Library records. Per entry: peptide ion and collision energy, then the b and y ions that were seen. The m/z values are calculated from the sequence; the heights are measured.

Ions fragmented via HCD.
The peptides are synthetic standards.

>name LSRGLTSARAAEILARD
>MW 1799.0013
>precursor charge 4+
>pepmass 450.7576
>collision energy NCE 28
#m/e  height  assignment
237.64  0.07  y4^2
290.15  0.02  y2
294.18  0.02  y5^2
314.69  0.01  b6^2
361.18  0.42  y3
405.23  0.02  b12^3
414.25  0.03  b4
474.27  0.43  y4
507.30  0.01  b10^2
507.79  0.01  y9^2
527.33  0.06  b5
533.97  0.03  y15^3
542.81  0.09  b11^2
543.31  0.11  y10^2
562.98  0.52  y16^3
586.82  0.29  y11^2
607.34  1.00  b12^2
637.35  0.11  y12^2
663.88  0.34  b13^2

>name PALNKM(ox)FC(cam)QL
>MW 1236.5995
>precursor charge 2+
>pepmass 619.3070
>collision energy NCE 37
#m/e  height  assignment
132.10  0.12  y1
169.10  1.00  b2
260.16  0.08  y2
282.18  0.15  b3
396.22  0.18  b4
409.72  0.04  b7^2
420.19  0.07  y3
524.32  0.12  b5
671.35  0.04  b6
714.29  0.04  y5
818.42  0.04  b7
842.39  0.04  y6
956.43  0.08  y7
978.45  0.03  b8
1069.52  0.06  y8
1140.55  0.04  y9

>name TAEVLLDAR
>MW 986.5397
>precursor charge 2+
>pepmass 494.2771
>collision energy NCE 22
#m/e  height  assignment
173.09  0.68  b2
175.12  0.02  y1
246.16  0.10  y2
294.18  0.06  y5^2
302.13  0.60  b3
343.71  0.01  y6^2
361.18  0.32  y3
401.20  0.37  b4
408.23  0.14  y7^2
443.75  0.04  y8^2
474.27  0.67  y4
514.29  0.20  b5
587.35  1.00  y5
627.37  0.06  b6
686.42  0.57  y6
742.40  0.02  b7
815.46  0.80  y7
886.50  0.04  y8

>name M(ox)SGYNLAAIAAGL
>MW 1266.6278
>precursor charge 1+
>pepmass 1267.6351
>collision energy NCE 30
#m/e  height  assignment
235.07  0.24  b2
292.10  0.15  b3
455.16  0.14  b4
569.20  0.38  b5
682.29  0.62  b6
753.32  0.68  b7
824.36  1.00  b8
937.44  0.38  b9
1008.48  0.20  b10

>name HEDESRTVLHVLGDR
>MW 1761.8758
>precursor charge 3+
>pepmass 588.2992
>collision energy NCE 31
#m/e  height  assignment
175.12  0.22  y1
267.11  0.17  b2
347.17  0.05  y3
348.69  0.07  y6^2
377.66  0.05  b6^2
382.14  0.04  b3
428.18  0.02  b7^2
460.25  0.18  y4
477.72  0.09  b8^2
511.18  0.04  b4
534.26  0.10  b9^2
559.32  0.14  y5
602.79  0.24  b10^2
626.86  0.27  y11^2
652.32  0.12  b11^2
691.38  0.21  y12^2
696.38  0.10  y6
708.87  0.02  b12^2
748.89  0.69  y13^2
794.89  0.18  b14^2
809.46  0.02  y7
813.42  1.00  y14^2
1009.58  0.02  y9
1067.51  0.09  b9

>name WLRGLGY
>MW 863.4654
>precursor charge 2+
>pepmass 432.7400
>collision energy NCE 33
#m/e  height  assignment
182.08  0.43  y1
239.10  0.25  y2
456.27  0.05  b3
513.29  0.10  b4
565.31  0.34  y5
626.38  0.13  b5
678.39  1.00  y6
683.40  0.26  b6

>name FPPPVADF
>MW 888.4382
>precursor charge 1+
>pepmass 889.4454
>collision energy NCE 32
#m/e  height  assignment
245.13  0.22  b2
342.18  0.08  b3
352.15  0.01  y3
439.23  0.02  b4
538.30  0.06  b5
548.27  0.12  y5
609.34  0.05  b6
645.32  1.00  y6
724.37  0.02  b7
742.38  0.42  y7

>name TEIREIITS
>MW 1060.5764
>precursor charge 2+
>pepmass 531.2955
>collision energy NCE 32
#m/e  height  assignment
106.05  0.19  y1
207.10  0.66  y2
231.10  0.14  b2
315.17  0.07  b5^2
320.18  0.01  y3
344.18  0.02  b3
371.71  0.08  b6^2
478.77  0.10  b8^2
500.28  0.06  b4
629.33  0.37  b5
718.41  0.05  y6
742.41  1.00  b6
831.49  0.15  y7
855.49  1.00  b7
956.54  0.09  b8

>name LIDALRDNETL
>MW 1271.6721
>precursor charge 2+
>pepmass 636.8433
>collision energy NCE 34
#m/e  height  assignment
132.10  0.32  y1
227.18  0.26  b2
233.15  0.22  y2
342.20  0.15  b3
413.24  0.04  b4
456.25  0.03  b8^2
571.30  0.05  b10^2
747.36  0.09  y6
860.45  0.13  y7
911.49  0.07  b8
931.48  0.24  y8
1040.54  0.25  b9
1046.51  1.00  y9
1141.58  0.07  b10
1159.60  0.10  y10

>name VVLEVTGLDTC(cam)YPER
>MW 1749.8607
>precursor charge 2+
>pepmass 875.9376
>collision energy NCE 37
#m/e  height  assignment
175.12  0.31  y1
199.14  0.89  b2
304.16  0.02  y2
312.23  0.27  b3
401.21  0.46  y3
441.27  0.23  b4
540.34  0.03  b5
564.28  0.18  y4
724.31  0.10  y5
825.36  1.00  y6
940.38  0.35  y7
1053.47  0.16  y8
1110.49  0.71  y9
1211.54  0.90  y10
1310.60  0.45  y11
1439.65  0.22  y12
1552.73  0.18  y13

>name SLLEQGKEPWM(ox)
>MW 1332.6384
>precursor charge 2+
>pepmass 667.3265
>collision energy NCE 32
#m/e  height  assignment
166.05  0.34  y1
201.12  0.87  b2
314.21  0.24  b3
352.13  0.22  y2
443.24  0.14  b8^2
446.21  0.04  y7^2
449.19  1.00  y3
571.31  0.02  b5
578.23  0.10  y4
706.32  0.09  y5
763.34  0.62  y6
885.47  0.14  b8
891.40  0.25  y7
982.52  0.02  b9
1020.45  0.25  y8
1133.53  0.08  y9
1168.60  0.03  b10

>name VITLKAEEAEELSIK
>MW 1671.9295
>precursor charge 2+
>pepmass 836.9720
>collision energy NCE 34
#m/e  height  assignment
147.11  0.90  y1
213.16  0.89  b2
260.20  0.33  y2
314.21  0.95  b3
347.23  0.51  y3
460.31  0.18  y4
589.36  0.18  y5
623.83  0.23  y11^2
626.42  0.17  b6
680.37  0.12  y12^2
718.40  0.11  y6
730.90  0.09  y13^2
789.44  0.22  y7
918.48  0.20  y8
955.55  0.08  b9
1047.52  0.44  y9
1118.56  1.00  y10
1213.63  0.13  b11
1246.65  0.49  y11
1460.78  0.21  y13

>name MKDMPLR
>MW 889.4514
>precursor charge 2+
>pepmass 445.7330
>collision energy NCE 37
#m/e  height  assignment
175.12  0.36  y1
260.14  0.04  b2
288.20  0.02  y2
375.17  0.09  b3
380.21  0.07  y6^2
385.26  0.35  y3
516.30  1.00  y4
631.32  0.92  y5
759.42  0.18  y6

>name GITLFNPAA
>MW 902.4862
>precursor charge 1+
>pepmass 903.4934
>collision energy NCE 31
#m/e  height  assignment
161.09  0.05  y2
171.11  0.07  b2
258.14  1.00  y3
272.16  0.58  b3
372.19  0.43  y4
385.24  0.19  b4
519.26  0.04  y5
532.31  0.11  b5
632.34  0.02  y6
646.36  0.08  b6
743.41  0.02  b7